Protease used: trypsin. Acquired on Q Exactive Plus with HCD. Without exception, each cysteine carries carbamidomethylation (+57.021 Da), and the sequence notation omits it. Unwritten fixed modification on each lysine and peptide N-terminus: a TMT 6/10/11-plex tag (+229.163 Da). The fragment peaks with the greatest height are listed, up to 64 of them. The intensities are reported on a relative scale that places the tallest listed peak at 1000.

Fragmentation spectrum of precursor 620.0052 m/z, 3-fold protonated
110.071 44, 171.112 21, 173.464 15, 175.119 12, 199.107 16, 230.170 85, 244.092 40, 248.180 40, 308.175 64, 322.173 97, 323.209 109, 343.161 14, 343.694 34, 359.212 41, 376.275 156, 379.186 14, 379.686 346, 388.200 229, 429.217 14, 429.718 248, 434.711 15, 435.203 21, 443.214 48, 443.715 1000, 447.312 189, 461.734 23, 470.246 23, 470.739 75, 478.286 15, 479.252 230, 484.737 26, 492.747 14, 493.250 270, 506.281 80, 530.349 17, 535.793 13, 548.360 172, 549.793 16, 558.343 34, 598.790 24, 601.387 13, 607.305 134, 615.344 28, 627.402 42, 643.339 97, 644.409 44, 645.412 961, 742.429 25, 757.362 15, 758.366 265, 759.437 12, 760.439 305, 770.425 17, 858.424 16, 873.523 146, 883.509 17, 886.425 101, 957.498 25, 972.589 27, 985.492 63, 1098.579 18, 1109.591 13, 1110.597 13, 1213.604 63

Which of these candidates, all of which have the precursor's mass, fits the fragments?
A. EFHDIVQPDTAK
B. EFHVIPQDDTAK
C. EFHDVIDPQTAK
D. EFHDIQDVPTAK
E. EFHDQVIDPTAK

EFHDQVIDPTAK (E).

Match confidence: 99%
Peak annotations: y1 376.275 | y2 447.312 | y3 548.360 | y4 645.412 | y4 2+ 323.209 | y5 760.439 | y6 873.523 | y7 972.589 | b1 359.212 | b2 506.281 | b3 643.339 | b3 2+ 322.173 | b4 758.366 | b4 2+ 379.686 | b5 886.425 | b5 2+ 443.715 | b6 985.492 | b6 2+ 493.250 | b7 1098.579 | b7 2+ 549.793 | b8 1213.604 | b8 2+ 607.305 | y3-H2O 530.349 | y4-H2O 627.402 | y5-H2O 742.429 | b5-H2O 2+ 434.711 | b5-NH3 2+ 435.203 | b6-NH3 2+ 484.737 | b8-NH3 2+ 598.790 | a2 478.286 | a3 615.344 | a5 858.424 | a6 957.498 | int PT-CO 171.112 | int PT 199.107 | int DQ 244.092 | int DQV 343.161 | imm(H) 110.071 | tag ion 230.170